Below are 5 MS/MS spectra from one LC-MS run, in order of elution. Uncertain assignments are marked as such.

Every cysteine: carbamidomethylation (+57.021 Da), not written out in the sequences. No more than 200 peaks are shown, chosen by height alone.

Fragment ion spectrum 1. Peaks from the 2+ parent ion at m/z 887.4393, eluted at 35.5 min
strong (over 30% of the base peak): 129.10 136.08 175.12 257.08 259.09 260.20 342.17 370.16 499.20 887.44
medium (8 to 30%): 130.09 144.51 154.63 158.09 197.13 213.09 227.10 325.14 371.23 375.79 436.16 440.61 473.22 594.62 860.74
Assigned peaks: no ion series assigned
Top hit: none found

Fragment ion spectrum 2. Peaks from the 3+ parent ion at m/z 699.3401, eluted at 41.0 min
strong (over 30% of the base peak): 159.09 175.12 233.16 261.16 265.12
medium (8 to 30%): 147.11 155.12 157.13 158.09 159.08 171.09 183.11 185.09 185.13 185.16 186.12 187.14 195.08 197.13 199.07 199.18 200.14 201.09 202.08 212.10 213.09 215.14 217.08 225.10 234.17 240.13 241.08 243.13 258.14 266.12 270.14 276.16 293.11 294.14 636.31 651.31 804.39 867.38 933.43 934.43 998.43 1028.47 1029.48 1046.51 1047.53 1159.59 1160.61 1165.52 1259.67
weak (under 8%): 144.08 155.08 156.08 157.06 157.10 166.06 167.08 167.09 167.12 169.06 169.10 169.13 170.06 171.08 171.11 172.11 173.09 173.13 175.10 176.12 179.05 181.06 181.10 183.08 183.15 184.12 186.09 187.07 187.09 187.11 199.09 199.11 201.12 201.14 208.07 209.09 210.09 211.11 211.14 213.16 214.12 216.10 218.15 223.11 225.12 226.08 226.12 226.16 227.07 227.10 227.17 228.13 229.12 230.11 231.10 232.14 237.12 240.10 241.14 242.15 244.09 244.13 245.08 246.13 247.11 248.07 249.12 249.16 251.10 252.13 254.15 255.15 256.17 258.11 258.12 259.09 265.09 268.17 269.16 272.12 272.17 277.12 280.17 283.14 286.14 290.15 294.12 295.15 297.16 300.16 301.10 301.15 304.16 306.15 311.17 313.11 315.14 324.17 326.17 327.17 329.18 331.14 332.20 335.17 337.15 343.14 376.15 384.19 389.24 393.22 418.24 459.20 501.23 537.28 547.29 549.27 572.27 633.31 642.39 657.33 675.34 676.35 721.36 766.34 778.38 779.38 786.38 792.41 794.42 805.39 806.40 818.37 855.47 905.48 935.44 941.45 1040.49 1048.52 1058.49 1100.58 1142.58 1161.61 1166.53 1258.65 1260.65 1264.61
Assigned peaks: 147.11 [y1] | 212.10 [internal AAS-H2O] | 230.11 [internal AAS] | 233.16 [a2] | 234.17 [a2 iso1] | 256.17 [internal LAA] | 258.14 [y2-H2O] | 261.16 [b2] | 272.12 [internal AAE] | 276.16 [y2] | 283.14 [internal SNV-H2O] | 301.15 [internal SNV] | 324.17 [internal VHS] | 332.20 [b3] | 389.24 [y3] | 459.20 [internal HSYA] | 549.27 [y4] | 636.31 [y5] | 651.31 [b12-NH3^2] | 778.38 [y7] | 779.38 [y7 iso1] | 941.45 [y8] | 1028.47 [y9] | 1029.48 [y9 iso1] | 1165.52 [y10] | 1264.61 [y11]
Top hit: FLAAESNVVHSYAASCIEK, 95%

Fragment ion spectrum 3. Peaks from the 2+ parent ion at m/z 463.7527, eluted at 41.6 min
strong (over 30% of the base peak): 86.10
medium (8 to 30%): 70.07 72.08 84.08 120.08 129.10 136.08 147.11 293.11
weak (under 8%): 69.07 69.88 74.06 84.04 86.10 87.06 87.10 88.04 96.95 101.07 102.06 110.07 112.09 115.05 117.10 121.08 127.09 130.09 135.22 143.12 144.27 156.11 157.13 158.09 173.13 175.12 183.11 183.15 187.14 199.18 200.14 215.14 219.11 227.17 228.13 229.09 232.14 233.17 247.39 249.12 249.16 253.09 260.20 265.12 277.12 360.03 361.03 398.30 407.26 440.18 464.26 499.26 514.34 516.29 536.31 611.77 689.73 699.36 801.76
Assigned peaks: 84.04 [imm(E-H2O)] | 84.08 [imm(K-NH3)] | 86.10 [imm(L/I)] | 87.06 [a2] | 87.10 [imm(L/I) iso1] | 102.06 [imm(E)] | 115.05 [b2] | 120.08 [imm(F)] | 121.08 [imm(F) iso1] | 129.10 [y1-H2O] | 130.09 [y1-NH3] | 136.08 [imm(Y)] | 147.11 [y1] | 200.14 [a3] | 228.13 [b3] | 249.12 [internal EF-CO] | 260.20 [y2] | 265.12 [internal YE-CO] | 277.12 [internal EF] | 293.11 [internal YE] | 407.26 [y3] | 440.18 [internal YEF] | 536.31 [y4]
Top hit: GGLYEFIK, 85%

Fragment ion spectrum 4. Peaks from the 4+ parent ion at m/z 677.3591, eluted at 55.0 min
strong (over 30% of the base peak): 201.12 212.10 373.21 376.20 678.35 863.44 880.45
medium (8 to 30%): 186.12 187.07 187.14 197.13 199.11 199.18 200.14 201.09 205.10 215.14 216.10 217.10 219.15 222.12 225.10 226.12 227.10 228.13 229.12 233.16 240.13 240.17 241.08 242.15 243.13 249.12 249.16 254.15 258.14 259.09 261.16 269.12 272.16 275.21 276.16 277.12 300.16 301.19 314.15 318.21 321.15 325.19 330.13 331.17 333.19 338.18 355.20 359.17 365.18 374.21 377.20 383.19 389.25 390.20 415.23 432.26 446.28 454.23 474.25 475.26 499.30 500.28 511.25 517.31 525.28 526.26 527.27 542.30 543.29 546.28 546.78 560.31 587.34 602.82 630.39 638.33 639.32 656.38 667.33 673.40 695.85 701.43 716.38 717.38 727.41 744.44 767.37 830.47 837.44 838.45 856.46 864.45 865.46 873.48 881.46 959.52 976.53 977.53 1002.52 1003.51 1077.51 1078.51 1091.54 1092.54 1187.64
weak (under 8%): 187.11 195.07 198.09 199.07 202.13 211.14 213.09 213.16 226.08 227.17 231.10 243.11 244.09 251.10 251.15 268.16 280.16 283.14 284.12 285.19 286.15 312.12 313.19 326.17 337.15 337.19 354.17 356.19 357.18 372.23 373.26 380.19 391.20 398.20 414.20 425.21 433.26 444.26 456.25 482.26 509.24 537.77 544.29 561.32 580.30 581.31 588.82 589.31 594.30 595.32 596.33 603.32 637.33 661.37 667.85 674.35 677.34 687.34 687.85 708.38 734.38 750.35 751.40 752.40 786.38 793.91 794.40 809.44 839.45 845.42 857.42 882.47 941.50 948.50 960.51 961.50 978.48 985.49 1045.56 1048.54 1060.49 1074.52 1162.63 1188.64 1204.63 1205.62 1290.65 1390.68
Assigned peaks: no ion series assigned
Top hit: not identified

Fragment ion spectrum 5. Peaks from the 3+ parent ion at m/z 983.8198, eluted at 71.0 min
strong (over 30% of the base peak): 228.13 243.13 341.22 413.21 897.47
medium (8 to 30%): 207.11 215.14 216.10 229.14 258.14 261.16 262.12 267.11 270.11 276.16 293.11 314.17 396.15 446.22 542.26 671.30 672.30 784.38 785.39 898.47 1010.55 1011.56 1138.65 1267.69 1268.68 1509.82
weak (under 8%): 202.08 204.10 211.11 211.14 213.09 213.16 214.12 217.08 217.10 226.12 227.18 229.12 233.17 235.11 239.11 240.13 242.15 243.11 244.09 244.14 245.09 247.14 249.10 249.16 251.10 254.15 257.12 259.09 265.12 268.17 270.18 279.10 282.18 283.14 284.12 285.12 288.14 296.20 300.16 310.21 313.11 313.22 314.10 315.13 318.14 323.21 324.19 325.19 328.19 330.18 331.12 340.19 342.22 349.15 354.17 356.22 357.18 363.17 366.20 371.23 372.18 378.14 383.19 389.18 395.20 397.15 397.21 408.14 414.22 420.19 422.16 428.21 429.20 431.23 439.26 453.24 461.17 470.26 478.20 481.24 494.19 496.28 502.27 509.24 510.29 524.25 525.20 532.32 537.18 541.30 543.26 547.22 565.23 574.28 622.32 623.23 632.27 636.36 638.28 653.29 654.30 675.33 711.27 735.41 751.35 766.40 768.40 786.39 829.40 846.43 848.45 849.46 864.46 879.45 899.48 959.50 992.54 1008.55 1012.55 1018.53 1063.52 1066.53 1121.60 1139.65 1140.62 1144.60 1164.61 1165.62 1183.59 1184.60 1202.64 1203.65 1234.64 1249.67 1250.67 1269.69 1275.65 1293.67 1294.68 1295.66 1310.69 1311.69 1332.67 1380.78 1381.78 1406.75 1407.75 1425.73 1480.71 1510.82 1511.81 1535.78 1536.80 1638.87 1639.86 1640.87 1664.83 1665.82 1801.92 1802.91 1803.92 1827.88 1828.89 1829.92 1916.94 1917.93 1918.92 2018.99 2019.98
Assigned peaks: no ion series assigned
Top hit: unassigned

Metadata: The peptides come from proteins digested with trypsin. Fragmentation was done with HCD.